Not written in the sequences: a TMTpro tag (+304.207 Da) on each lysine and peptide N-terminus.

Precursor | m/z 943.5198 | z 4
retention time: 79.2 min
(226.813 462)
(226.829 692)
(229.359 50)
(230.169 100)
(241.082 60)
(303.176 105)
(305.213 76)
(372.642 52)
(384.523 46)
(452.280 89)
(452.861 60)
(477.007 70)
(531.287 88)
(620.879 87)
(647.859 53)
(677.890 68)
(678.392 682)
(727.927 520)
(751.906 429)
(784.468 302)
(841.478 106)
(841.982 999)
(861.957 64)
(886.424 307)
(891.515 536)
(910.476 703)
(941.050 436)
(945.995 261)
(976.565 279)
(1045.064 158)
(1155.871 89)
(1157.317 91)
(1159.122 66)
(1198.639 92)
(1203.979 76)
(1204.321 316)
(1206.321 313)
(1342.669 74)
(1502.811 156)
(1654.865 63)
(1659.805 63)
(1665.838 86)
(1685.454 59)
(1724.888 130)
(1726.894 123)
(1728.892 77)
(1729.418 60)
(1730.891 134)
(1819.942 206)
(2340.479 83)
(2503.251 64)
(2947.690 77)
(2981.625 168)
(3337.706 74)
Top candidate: FLKENDVIDVVAPGYPSKPEEVEGAR
Assignment confidence: strong
Modifications: only the fixed ones; Monoisotopic mass: 3770.0712 Da; Error: -5.6 ppm; Cleavages seen: 14 of 25; Taxon: Bdellovibrio bacteriovorus; Order not fixed by the main ion series: L2-N5, G14-Y15, P16-K18, P19-E21, V22-E23, G24-R26
Marked peaks: 303.176 is y3 | 305.213 is whole tag | 452.280 is b1 | 531.287 is y5 | 620.879 is b5 2+ | 678.392 is b6 2+ | 727.927 is b7 2+ | 751.906 is y11 2+ | 784.468 is b8 2+ | 841.982 is b9 2+ | 861.957 is y13 2+ | 886.424 is y8 | 891.515 is b10 2+ | 910.476 is y14 2+ | 941.050 is b11 2+ | 945.995 is y15 2+ | 976.565 is b12 2+ | 1045.064 is y17 2+ | 1159.122 is y19 2+ | 1502.811 is y11 | 1819.942 is y14

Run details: Species of origin: Bdellovibrio bacteriovorus HD100. The sample: strain: HD100 and K-12 MG1655; material: cell pellet; genotype: wild type; medium: Ca/HEPES buffer. Proteins were proteolysed with trypsin. Acquisition instrument: Orbitrap Fusion Lumos.